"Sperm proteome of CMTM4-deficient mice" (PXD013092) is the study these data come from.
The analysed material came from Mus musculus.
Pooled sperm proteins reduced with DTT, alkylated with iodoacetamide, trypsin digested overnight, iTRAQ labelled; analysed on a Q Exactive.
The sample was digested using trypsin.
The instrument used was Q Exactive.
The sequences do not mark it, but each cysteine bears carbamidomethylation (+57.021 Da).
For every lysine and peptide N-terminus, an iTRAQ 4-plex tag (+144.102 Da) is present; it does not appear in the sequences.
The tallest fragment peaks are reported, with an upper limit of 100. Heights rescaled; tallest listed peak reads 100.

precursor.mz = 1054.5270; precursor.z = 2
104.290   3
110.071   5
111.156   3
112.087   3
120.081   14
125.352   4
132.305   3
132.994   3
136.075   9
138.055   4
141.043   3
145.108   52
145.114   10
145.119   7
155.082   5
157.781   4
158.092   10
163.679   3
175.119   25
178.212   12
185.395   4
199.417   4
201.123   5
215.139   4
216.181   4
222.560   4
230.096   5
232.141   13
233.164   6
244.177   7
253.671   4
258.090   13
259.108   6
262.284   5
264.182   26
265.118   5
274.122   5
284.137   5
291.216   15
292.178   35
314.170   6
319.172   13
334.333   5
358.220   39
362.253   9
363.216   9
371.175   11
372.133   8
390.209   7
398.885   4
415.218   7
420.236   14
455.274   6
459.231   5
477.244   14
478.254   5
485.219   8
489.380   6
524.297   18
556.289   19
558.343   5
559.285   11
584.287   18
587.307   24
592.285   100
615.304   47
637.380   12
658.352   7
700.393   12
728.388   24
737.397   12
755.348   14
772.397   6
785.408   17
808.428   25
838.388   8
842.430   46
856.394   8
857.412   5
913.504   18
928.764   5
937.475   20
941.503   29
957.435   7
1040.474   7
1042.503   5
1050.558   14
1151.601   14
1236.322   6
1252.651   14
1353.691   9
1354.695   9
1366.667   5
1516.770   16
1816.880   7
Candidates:
#1 FAGGDYTTTIEAFISASGR - 99%
Formula: C91[13C]3H142N23[15N]O31; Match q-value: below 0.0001; Protein match: Bifunctional glutamate/proline--tRNA ligase (Eprs1, Q8CGC7); Position in protein: 1216-1234; Taxon: Mus musculus; Residues whose order the peaks leave open: G4-D5, F13-I14
Ion assignments: 175.119 = y1 | 232.141 = y2 | 319.172 = y3 | 390.209 = y4 | 477.244 = y5 | 737.397 = y7 | 808.428 = y8 | 937.475 = y9 | 1050.558 = y10 | 1151.601 = y11 | 1252.651 = y12 | 1353.691 = y13 | 1516.770 = y14 | 1816.880 = y18 | 292.178 = b1 | 363.216 = b2 | 420.236 = b3 | 592.285 = b5 | 755.348 = b6 | 856.394 = b7 | 957.435 = b8 | 158.092 = y1-NH3 | 459.231 = y5-H2O | 838.388 = b7-H2O | 1040.474 = b9-H2O | 264.182 = a1 | 201.123 = internal-IS | 215.139 = internal-TI | 265.118 = internal-YT | 314.170 = internal-IEA | 415.218 = internal-TIEA | 112.087 = imm. R-NH3 | 120.081 = imm. F | 136.075 = imm. Y | 145.108 = tag ion | 1354.695 = y13 13C